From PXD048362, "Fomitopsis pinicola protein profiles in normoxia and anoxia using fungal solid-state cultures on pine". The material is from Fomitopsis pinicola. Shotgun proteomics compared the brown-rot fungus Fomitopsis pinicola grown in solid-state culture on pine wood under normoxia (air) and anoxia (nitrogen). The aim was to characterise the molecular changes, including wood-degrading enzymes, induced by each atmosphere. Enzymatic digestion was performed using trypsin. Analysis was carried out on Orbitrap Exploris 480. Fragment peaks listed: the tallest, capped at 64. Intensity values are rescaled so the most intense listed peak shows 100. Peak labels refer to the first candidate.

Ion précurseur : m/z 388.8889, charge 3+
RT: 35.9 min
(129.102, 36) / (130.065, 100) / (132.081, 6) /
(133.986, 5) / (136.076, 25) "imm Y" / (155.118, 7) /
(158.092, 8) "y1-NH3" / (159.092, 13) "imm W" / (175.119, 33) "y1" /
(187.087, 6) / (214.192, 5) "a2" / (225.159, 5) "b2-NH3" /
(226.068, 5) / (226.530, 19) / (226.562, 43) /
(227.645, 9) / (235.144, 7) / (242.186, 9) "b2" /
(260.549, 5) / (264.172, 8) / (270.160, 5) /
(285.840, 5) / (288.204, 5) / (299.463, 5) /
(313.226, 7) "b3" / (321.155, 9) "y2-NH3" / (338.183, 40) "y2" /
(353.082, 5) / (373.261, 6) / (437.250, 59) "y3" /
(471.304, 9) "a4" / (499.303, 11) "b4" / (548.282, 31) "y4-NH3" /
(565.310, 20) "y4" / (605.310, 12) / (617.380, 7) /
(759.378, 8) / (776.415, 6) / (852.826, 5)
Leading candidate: KIAWTQVYR
Estimated confidence: almost certain, 99%
Runners-up: none
Monoisotopic mass: 1163.6451 Da
Explained intensity: 47%
Bonds covered: 7 of 8
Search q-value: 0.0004
Precursor neutral mass: 1163.645 Da